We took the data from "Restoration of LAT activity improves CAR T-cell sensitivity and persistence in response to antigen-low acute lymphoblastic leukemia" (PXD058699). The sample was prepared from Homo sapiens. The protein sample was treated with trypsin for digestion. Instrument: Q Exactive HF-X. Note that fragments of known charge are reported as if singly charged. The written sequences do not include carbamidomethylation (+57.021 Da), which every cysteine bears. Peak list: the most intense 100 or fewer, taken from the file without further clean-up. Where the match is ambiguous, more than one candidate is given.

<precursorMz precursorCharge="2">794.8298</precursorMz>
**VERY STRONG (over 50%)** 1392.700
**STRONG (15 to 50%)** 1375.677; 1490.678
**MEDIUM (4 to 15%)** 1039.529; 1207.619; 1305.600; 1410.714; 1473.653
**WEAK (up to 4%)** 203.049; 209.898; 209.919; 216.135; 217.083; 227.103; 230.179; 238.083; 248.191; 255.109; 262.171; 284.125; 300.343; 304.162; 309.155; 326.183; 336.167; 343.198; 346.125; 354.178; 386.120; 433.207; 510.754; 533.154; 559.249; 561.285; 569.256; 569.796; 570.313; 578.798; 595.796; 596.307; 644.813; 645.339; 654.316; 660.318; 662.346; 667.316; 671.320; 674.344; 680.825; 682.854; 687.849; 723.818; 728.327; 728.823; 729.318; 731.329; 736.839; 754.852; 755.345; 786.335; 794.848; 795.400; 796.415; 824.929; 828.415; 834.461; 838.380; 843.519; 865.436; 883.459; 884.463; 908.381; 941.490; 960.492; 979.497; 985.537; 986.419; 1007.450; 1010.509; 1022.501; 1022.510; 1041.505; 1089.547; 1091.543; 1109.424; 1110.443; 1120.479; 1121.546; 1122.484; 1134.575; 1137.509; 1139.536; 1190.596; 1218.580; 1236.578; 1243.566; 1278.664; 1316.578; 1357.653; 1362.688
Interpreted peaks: y2 304.162, y3 433.207, y9 1137.509, y9²⁺ 569.256, y10 1236.578, y5-H3PO4 559.249, y9-H3PO4 1039.529, y9-NH3 1120.479, y11-H3PO4 1305.600, b3-H3PO4 255.109, b4-H3PO4 354.178, b8-H3PO4 834.461, b12-H3PO4 1316.578
Top hit: NAS[+79.9663]VPNLRGS[+79.9663]EER (90%)
Elemental formula: C57H99N21O28P2
Monoisotopic mass: 1587.6444 Da
Precursor mass error: +0.4 ppm
Backbone bonds with an ion: 4 of 12
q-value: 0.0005
Taxon: Homo sapiens
Order not shown by the fragments: N1-S3, P5-S10, E12-R13